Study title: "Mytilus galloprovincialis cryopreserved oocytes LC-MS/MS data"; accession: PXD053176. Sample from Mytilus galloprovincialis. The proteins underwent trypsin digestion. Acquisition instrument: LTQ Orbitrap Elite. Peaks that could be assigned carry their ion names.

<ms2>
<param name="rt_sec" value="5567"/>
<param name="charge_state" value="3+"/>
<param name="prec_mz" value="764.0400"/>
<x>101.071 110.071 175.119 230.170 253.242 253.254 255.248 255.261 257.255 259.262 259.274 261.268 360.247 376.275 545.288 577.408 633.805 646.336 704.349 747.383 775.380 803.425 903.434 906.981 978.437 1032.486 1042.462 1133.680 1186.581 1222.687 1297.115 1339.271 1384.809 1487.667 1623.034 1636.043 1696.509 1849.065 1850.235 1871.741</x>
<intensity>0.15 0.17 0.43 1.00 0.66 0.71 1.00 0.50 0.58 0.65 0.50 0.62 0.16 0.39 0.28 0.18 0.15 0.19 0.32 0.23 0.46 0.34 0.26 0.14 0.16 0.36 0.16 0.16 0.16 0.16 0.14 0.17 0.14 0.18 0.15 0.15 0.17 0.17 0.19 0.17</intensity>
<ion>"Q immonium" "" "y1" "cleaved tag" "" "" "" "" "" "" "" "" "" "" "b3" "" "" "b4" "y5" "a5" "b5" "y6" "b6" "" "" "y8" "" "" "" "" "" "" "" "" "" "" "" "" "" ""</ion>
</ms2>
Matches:
#1 (+229.16)-SNNTEQGANINDVC(+57.02)QQLR (90%)
Modified residues: a TMT 6/10/11-plex tag on the N-terminus and carbamidomethylation on C14
Chemical formula: C88[13C]4H153N30[15N]O35S
Monoisotopic mass: 2289.0971 Da
Bond coverage: 8 of 17
Protein match: Replication factor A2 (MGAL_10B082023, A0A8B6G509)
Position in protein: 101-118
Organism: Mytilus galloprovincialis
Observed mass: 2289.098 Da